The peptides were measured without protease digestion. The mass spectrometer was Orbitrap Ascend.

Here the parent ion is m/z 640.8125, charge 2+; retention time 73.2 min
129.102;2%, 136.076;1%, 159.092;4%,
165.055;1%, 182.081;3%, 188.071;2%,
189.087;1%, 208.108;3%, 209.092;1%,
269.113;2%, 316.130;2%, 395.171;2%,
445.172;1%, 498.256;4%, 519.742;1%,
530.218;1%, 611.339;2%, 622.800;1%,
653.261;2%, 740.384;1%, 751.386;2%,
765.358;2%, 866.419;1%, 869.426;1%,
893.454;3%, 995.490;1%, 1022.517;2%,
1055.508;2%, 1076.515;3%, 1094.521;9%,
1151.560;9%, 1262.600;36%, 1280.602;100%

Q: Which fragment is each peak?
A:
159.092	W immonium
498.256	y4
893.454	b7-H2O
182.081	y1
208.108	b2-H2O
269.113	y2
395.171	b3-NH3
611.339	y5
1055.508	y8
765.358	b6-H2O
653.261	b5-NH3
136.076	Y immonium
740.384	y6
869.426	y7
519.742	y8-NH3 2+
209.092	b2-NH3
995.490	b8-NH3

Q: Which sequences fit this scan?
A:
* QPWEEIKTSY (0.99)
Likely interfering peptide: EERDGVRFSW/2 at m/z 640.81, with b4 530.218, y6 751.386, y7 866.419, y8 1022.517, b9 1076.515, y9 1151.560